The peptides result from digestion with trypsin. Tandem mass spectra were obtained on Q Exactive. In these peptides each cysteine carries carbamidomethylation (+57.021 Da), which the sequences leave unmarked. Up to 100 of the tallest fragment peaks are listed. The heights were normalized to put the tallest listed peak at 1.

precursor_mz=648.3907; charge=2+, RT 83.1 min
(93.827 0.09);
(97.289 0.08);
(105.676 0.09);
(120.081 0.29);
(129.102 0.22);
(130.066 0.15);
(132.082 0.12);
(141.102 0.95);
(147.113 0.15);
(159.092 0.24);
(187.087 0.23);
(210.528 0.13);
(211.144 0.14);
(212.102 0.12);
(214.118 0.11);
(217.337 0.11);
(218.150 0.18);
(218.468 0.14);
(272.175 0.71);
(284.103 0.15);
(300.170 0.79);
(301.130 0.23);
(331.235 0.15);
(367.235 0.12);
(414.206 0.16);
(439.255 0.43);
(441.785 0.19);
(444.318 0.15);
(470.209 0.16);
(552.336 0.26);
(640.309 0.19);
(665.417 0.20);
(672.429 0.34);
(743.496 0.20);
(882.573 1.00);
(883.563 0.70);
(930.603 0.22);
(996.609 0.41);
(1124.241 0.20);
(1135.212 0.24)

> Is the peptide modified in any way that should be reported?
No modifications to list.

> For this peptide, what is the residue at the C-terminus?
The residue is lysine (K).

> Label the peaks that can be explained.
{"y1": 147.113, "y2": 218.150, "y3": 331.235, "y4": 444.318, "y6": 672.429, "y8": 882.573, "y8++": 441.785, "y9": 996.609, "b2": 300.170, "y1-H2O": 129.102, "a2": 272.175, "PL internal": 211.144, "NP internal": 212.102, "WN internal": 301.130, "PLID internal": 439.255, "PLIDI internal": 552.336, "imm(W)": 159.092}

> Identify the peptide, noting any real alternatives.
{"LWNPLIDILAK": 0.99}

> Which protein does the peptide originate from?
Hsp70 nucleotide exchange factor FES1 (FES1, Q59NN8), residues 85 to 95.

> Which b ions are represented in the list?
b2.

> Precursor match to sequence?
That is an error of +1.5 ppm, since the calculated m/z is 648.3897.

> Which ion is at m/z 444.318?
The peak at m/z 444.318 belongs to y4, i.e. the last 4 residues (ILAK), charge 1+.